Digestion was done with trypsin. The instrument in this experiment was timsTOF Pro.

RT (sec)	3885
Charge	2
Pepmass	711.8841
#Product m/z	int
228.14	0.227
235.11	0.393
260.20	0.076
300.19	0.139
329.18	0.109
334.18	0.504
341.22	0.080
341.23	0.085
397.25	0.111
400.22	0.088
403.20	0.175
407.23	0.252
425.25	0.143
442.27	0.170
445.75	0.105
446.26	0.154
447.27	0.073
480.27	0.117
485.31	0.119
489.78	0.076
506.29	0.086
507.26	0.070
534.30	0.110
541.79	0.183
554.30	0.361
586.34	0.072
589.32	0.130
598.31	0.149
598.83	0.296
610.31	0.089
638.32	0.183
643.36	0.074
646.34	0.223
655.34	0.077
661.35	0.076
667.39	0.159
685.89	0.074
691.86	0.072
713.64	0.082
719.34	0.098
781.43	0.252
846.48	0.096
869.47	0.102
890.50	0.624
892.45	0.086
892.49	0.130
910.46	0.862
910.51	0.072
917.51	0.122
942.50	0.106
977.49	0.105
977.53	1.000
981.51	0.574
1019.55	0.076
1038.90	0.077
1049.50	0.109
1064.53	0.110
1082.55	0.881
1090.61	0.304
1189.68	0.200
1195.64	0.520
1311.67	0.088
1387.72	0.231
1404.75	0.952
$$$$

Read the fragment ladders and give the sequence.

The precursor appears at m/z 711.8841 with charge 2+; its neutral mass is 1421.754 Da.

From a start of water plus a proton (19.018), the y ions read from the C-terminal end:
y2 260.20: +241.18 = a gap consistent with K + L/I
y3 407.23: +147.03 = M(+15.99)
y4 554.30: +147.07 = F
y5 667.39: +113.09 = L/I
y6 781.43: +114.04 = N
y7 910.46: +129.03 = E
y8 981.51: +71.05 = A
y9 1082.55: +101.04 = T
y10 1195.64: +113.09 = L/I
Last y -> MH+ (whole peptide): 227.12 = a gap consistent with A + R, or L/I + N, or Q + V

Stepping through the b ions from the N-terminus, beginning from a proton (1.007):
b2 228.14: +227.13 = a gap consistent with A + R, or L/I + N, or Q + V
b3 341.22: +113.08 = L/I
b4 442.27: +101.05 = T
b? 869.47: +427.20 = an unread stretch

What the steps support is [227.13]LTAENLFM[+15.9949][241.18]; they leave the rest open. L stands for leucine or isoleucine, which have the same mass.

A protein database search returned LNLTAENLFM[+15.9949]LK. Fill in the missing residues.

LN accounts for the 227.13 gap (calc. 227.127).
LK accounts for the 241.18 gap (calc. 241.179).
The whole peptide comes to 1421.759 Da, against 1421.754 measured.

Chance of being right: 99%
Interpreted peaks: 228.14 (b2); 260.20 (y2); 329.18 (int. NLT); 341.22 (b3); 400.22 (int. NLTA); 407.23 (y3); 442.27 (b4); 554.30 (y4); 589.32 (y10-18^2+); 646.34 (y11-18^2+); 655.34 (y11^2+); 667.39 (y5); 781.43 (y6); 869.47 (b8); 910.46 (y7); 917.51 (y8-64); 981.51 (y8); 1082.55 (y9); 1195.64 (y10)